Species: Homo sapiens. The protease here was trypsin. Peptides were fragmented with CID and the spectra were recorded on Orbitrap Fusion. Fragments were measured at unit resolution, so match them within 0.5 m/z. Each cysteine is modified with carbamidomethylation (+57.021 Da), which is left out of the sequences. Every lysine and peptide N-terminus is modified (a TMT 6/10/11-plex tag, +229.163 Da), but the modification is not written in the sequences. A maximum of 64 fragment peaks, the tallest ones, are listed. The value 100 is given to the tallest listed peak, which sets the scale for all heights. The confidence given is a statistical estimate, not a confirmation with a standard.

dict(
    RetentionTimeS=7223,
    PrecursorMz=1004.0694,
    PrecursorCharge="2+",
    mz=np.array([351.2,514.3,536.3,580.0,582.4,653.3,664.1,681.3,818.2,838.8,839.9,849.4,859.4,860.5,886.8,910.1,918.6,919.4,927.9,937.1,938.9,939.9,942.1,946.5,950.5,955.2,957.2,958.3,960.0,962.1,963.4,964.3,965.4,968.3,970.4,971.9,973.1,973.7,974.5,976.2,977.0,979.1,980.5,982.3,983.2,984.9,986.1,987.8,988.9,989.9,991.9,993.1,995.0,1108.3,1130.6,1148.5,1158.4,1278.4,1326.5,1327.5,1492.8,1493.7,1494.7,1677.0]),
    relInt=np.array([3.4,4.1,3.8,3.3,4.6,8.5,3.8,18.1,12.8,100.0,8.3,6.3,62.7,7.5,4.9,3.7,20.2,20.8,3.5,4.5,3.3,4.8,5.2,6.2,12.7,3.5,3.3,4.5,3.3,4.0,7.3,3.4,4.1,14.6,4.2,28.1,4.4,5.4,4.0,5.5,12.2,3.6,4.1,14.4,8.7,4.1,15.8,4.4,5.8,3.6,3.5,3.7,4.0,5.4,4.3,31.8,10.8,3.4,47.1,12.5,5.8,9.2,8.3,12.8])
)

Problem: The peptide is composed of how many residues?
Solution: 15 residues.

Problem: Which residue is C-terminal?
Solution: K, that is, lysine.

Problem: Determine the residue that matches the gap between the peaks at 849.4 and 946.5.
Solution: The distance between the peaks is 97.1, which fits the residue mass of proline (P), 97.1.

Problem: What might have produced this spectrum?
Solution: TPPGVPAPSDPLLCK
Probability correct: 0.99

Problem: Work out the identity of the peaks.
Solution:
| m/z | ion |
|---|---|
| 536.3 | y_2 |
| 580.0 | y_8^2 |
| 582.4 | b_4 |
| 653.3 | a_5 |
| 681.3 | b_5 |
| 838.8 | y_14^2 |
| 849.4 | b_7 |
| 859.4 | y_5 |
| 860.5 | y_5+i |
| 918.6 | a_8 |
| 946.5 | b_8 |
| 995.0 | precursor-18^2 |
| 1130.6 | b_10-18 |
| 1148.5 | b_10 |
| 1158.4 | y_8 |
| 1326.5 | y_10 |
| 1327.5 | y_10+i |
| 1677.0 | y_14 |

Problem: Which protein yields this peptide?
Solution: RNA-binding motif, single-stranded-interacting protein 2 (RBMS2, Q15434), residues 202 to 216.

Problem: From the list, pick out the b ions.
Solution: b4, b5, b7, b8 and b10.

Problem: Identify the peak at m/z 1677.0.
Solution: You are looking at y_14 at m/z 1677.0, which corresponds to the last 14 residues (PPGVPAPSDPLLCK), charge 1+.